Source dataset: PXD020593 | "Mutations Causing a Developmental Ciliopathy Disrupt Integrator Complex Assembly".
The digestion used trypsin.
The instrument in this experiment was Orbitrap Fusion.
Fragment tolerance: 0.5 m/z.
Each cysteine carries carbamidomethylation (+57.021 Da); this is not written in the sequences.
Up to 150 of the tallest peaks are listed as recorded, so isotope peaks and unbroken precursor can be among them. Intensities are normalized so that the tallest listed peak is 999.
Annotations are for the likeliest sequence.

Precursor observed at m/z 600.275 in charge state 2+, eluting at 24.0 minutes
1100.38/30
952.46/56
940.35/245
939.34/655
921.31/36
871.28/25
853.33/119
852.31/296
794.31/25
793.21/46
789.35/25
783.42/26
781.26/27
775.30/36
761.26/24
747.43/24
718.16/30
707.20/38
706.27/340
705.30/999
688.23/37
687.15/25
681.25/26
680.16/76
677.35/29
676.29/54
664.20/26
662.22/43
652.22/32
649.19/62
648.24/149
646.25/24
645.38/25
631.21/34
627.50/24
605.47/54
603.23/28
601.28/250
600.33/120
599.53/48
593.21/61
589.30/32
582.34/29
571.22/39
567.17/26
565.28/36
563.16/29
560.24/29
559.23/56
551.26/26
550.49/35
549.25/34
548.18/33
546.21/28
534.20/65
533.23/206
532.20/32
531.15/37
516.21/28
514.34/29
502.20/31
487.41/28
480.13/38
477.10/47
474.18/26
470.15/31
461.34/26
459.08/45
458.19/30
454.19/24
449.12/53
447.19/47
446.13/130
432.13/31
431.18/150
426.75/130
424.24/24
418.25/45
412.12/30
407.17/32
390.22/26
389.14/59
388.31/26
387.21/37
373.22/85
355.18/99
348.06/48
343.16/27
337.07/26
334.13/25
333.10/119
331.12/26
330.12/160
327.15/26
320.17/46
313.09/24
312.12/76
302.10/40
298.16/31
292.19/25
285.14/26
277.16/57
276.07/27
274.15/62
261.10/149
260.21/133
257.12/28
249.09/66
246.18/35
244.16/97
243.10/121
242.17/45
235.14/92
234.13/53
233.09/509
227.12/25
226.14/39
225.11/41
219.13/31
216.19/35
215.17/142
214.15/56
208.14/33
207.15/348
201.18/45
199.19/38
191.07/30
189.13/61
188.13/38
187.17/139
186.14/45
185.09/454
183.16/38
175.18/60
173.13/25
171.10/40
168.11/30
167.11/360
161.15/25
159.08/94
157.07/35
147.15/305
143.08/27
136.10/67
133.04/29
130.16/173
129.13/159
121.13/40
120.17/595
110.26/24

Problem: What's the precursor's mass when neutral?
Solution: The m/z less the proton mass (1.00728), all multiplied by 2, is 1198.535 Da.

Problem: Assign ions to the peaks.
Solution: 147.15 is y1+, 260.21 is y2+, 373.22 is y3+, 533.23 is y4+, 648.24 is y5+, 705.30 is y6+, 852.31 is y7+, 426.75 is y7++, 939.34 is y8+, 261.10 is b2+, 348.06 is b3+, 129.13 is y1-H2O+, 130.16 is y1-NH3+, 355.18 is y3-H2O+, 330.12 is b3-H2O+, 477.10 is b4-H2O+, 233.09 is a2+, 320.17 is a3+, 243.10 is b2-H2O+ or y2-NH3+, 120.17 is imm(F), 706.27 is y6+ M+1, 853.33 is y7+ M+1

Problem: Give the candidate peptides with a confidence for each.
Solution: EMSFGDCLIK [confident]

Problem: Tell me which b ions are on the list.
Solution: b2 and b3.